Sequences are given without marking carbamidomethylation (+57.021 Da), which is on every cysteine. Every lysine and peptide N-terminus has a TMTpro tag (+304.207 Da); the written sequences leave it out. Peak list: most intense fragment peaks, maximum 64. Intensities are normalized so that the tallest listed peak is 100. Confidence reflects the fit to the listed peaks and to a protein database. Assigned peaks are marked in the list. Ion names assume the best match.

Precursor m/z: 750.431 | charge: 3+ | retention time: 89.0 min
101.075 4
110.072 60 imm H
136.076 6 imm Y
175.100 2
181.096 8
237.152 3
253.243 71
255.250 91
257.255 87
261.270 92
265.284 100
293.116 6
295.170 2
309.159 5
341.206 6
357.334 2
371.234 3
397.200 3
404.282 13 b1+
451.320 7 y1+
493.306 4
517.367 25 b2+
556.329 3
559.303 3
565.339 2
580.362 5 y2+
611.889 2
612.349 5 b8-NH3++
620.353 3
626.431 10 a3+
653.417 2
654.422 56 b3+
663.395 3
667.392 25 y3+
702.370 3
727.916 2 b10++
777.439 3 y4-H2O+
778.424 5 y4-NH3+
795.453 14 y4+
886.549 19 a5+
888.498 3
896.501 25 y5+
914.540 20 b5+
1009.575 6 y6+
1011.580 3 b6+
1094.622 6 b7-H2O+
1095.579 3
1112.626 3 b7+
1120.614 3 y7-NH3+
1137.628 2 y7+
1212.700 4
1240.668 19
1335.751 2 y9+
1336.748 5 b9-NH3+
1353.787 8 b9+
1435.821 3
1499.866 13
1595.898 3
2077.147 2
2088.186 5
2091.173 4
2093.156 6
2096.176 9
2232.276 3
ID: VLHPYPTQITQSEK
Posterior probability: 99%
Alternatives: -
Elemental formula: C90[13C]14H167N21[15N]4O29
Monoisotopic mass: 2248.2713 Da
Matched intensity: 36%
Cleavages seen: 12 of 13
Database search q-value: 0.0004
From protein: Dolichyl-diphosphooligosaccharide--protein glycosyltransferase subunit 1 (Rpn1, G3HID0)
Residues: 140-153
Peptide ends: one end was not made by the enzyme
Order not fixed by the main ion series: P4-Y5

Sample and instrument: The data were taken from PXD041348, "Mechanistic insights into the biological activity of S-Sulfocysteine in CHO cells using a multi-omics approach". This sample is of Cricetulus griseus origin. The sample: run type: fraction series; strain: CHO-K1 GS; material: cells; extract: tryptic peptides, high pH reversed-phase fraction; fraction: fraction 4. The peptides result from digestion with trypsin. The mass spectrometer was timsTOF Pro.